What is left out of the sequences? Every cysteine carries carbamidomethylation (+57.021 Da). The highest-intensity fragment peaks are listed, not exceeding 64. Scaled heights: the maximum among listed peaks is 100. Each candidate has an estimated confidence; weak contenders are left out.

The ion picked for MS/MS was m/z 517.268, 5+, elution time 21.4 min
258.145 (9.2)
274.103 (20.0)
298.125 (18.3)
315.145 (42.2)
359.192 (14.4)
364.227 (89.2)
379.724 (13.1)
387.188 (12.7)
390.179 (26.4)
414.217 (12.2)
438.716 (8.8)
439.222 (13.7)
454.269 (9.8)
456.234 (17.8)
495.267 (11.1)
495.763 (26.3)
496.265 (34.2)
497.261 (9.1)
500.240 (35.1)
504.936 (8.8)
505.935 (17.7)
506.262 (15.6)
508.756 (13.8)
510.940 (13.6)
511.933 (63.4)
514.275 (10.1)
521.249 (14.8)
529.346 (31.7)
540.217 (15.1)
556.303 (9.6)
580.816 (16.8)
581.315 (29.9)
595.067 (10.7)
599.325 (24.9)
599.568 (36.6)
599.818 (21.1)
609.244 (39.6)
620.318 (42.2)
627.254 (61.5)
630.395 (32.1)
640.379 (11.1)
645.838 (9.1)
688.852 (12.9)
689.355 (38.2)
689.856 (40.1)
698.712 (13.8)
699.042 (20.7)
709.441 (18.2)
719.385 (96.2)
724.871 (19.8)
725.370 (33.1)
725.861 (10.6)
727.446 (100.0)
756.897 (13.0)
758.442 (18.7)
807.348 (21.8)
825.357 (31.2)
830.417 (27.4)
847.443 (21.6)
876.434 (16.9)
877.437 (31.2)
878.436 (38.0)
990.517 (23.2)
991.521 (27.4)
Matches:
- GMDGKPIKDQPFELHMPDGTIKK 0.60
Measured neutral mass: 2581.304 Da
Fragment matches: 379.724 -> y7²⁺, 504.936 -> y13³⁺, 698.712 -> y18³⁺, 699.042 -> y18³⁺+i, 756.897 -> y13²⁺, 758.442 -> y7, 878.436 -> y15²⁺, 990.517 -> y17-NH3²⁺
Probable second peptide in the scan: VASEGIIGTYVHSGR [z=3] - 258.145 -> b3, 387.188 -> b4, 456.234 -> y4, 876.434 -> y8

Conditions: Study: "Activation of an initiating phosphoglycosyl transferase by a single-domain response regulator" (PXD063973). Sample: Myxococcus xanthus DK 1622. Conditions of this sample: strain: DK1622 background; material: cells. Enzyme: trypsin. The peptide ions were fragmented by HCD; the mass spectrometer was Orbitrap Exploris 480.